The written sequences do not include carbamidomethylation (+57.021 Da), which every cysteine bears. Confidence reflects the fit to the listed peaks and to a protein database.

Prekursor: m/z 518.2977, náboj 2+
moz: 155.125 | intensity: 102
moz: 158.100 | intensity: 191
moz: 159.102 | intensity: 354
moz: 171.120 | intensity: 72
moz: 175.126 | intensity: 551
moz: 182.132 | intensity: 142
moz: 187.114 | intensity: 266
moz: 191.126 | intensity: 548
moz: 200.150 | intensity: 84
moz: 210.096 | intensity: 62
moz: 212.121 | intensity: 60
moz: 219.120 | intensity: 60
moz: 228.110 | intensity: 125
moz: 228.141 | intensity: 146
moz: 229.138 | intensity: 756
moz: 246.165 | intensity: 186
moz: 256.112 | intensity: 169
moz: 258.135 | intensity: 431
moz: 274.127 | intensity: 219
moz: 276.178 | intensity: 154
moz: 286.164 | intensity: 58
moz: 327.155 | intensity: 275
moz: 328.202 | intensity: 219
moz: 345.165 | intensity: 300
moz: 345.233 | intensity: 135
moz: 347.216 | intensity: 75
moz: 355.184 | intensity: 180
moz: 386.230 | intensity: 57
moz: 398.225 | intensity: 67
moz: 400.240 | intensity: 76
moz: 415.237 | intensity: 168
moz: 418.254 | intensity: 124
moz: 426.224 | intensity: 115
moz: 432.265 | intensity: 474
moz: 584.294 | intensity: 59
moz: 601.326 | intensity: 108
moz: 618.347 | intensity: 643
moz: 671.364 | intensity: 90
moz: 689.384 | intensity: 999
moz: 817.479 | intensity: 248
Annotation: 158.100 y1-NH3 | 171.120 int VA | 175.126 y1 | 187.114 int SV | 191.126 a2 | 219.120 b2 | 229.138 y2-NH3 | 246.165 y2 | 256.112 int WS-H2O | 274.127 int WS | 276.178 int FK | 327.155 int AWS-H2O | 328.202 y3-NH3 | 345.165 int AWS | 345.233 y3 | 347.216 b3 | 386.230 int KAW | 400.240 b4-H2O | 415.237 y4-NH3 | 418.254 b4 | 432.265 y4 | 601.326 y5-NH3 | 618.347 y5 | 671.364 y6-H2O | 689.384 y6 | 817.479 y7
Proposed sequence: AFKAWSVAR (confident, 99%)
Chemical formula: C49H74N14O11
Mass error: +14.2 ppm
Intensity explained: 78%
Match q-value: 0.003
Protein: Albumin (ALB, P49822)
Precursor neutral mass: 1034.581 Da
Order taken from the database: A1-F2

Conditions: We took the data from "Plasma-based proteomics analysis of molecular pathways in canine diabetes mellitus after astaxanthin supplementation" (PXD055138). organism=Canis lupus familiaris. Label-free plasma proteomics examined how diabetes mellitus alters the canine plasma proteome and whether 90 days of daily oral astaxanthin supplementation, given alongside standard treatment, shifts it. Diabetic dogs were sampled before (day 0) and after (day 90) supplementation, and clinically healthy dogs were sampled once as controls. Plasma samples were pooled within each group before analysis. Plasma protein clean-up, urea solubilisation, DTT reduction, iodoacetamide alkylation, tryptic digestion; nano-LC (Ultimate 3000, C18) with positive-mode MS/MS on a Bruker Q-TOF compact; MaxQuant label-free quantification. Conditions of this sample: material: blood plasma (pooled within group); health: diabetes mellitus; time: day 0; method: nano-LC C18, positive mode, Q-TOF compact, label-free. The digestion used trypsin.